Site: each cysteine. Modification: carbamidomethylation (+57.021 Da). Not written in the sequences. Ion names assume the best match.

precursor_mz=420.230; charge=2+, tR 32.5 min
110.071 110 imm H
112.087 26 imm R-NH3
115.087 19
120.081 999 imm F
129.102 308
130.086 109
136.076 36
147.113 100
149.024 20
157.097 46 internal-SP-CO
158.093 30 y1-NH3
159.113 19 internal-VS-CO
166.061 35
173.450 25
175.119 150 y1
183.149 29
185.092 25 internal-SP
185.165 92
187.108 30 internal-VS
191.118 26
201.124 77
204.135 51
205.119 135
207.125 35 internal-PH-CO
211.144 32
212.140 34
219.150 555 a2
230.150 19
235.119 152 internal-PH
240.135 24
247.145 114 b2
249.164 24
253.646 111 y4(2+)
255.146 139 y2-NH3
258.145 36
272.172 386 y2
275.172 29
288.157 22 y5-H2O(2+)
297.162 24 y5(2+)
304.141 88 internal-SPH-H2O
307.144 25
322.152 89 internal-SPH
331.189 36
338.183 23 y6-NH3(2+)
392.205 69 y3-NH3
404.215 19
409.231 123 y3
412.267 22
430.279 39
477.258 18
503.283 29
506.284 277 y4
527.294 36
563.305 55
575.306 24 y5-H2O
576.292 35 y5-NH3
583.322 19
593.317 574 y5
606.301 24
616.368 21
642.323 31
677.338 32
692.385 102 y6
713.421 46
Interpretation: FVSPHPR
Posterior probability: 99%
Mods: none
Calculated monoisotopic mass: 838.4450 Da
Cleavages seen: 6 of 6
Measured neutral mass: 838.445 Da
Residues whose order the peaks leave open: none

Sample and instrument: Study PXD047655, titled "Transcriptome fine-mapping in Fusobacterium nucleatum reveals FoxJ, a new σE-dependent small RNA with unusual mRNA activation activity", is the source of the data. The specimen is from Fusobacterium nucleatum subsp. nucleatum ATCC 23726. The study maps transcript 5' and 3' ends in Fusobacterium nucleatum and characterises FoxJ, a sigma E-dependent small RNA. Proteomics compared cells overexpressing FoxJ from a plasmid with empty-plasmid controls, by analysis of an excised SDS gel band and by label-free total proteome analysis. The sample: strain: ATCC 23726; material: cells; genome: NZ_CP028109.1. The protease used was trypsin. The instrument was Orbitrap Fusion, and the fragmentation method was HCD.